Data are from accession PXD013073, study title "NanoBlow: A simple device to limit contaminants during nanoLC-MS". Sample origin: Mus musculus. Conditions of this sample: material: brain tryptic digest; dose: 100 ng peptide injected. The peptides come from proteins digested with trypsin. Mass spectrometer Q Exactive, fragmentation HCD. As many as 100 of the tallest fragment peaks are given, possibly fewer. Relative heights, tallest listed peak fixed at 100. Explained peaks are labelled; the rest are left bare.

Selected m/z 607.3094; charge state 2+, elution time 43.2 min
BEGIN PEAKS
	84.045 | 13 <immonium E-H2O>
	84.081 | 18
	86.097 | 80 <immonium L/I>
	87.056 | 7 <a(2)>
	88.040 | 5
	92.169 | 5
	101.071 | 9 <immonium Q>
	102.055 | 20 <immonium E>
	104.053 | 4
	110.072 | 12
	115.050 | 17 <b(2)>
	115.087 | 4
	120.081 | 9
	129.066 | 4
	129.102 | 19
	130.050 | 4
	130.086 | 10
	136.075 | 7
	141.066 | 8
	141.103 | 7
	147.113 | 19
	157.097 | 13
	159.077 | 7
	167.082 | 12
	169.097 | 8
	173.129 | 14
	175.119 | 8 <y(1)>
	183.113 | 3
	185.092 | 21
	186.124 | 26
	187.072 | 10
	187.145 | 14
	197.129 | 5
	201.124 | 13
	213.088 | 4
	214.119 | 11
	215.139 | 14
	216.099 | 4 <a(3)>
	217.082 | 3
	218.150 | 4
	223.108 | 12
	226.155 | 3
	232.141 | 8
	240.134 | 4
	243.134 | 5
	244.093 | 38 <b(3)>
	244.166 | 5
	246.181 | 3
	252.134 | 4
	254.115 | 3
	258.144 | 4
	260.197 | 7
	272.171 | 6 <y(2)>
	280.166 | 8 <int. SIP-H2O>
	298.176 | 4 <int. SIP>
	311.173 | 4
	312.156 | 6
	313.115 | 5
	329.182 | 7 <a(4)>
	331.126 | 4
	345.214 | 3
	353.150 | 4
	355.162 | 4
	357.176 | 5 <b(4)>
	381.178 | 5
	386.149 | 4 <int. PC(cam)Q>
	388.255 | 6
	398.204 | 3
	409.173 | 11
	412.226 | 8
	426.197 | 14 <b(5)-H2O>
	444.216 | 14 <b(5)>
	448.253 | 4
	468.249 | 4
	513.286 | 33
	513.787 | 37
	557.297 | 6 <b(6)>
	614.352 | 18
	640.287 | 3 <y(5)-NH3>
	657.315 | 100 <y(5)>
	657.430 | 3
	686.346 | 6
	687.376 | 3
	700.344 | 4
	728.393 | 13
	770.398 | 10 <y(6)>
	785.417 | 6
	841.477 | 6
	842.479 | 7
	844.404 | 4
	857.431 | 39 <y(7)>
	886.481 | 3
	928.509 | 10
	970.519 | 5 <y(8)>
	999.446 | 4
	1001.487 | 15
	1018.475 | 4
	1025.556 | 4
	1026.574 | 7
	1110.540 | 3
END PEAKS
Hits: {"GGEISIPC(cam)QPR": "99%"}
Mods: carbamidomethylation on C8
Explained intensity: 40%
Precursor neutral mass: 1212.604 Da